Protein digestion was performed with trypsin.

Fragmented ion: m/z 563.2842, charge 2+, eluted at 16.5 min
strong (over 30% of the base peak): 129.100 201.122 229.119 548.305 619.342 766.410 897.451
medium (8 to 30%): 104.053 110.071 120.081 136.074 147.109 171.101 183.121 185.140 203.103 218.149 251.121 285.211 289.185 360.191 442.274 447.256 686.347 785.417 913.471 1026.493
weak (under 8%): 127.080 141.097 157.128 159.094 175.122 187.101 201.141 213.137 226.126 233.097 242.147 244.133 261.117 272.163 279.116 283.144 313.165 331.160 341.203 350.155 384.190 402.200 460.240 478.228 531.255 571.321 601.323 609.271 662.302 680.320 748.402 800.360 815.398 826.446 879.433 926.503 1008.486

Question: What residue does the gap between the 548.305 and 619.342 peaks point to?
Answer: The observed gap, 71.037, agrees with the residue mass of alanine (A), 71.037.

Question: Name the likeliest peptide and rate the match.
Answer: {"VEMFATSAAAK": "99%"}

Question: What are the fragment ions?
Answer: 229.119 b2+, 201.122 a2+, 897.451 y9+, 766.410 y8+, 619.342 y7+, 548.305 y6+, 120.081 F immonium, 251.121 MF-CO internal, 1026.493 y10+, 104.053 M immonium, 447.256 y5+, 289.185 y3+, 218.149 y2+, 748.402 y8-H2O+, 279.116 MF internal, 1008.486 y10-H2O+, 331.160 ATSA internal, 879.433 y9-H2O+, 350.155 MFA internal, 272.163 y3-NH3+
Further peaks fit a co-eluting peptide: VIQVDEPAVR (2+), giving 571.321 y5+, 686.347 y6+, 785.417 y7+, 913.471 y8+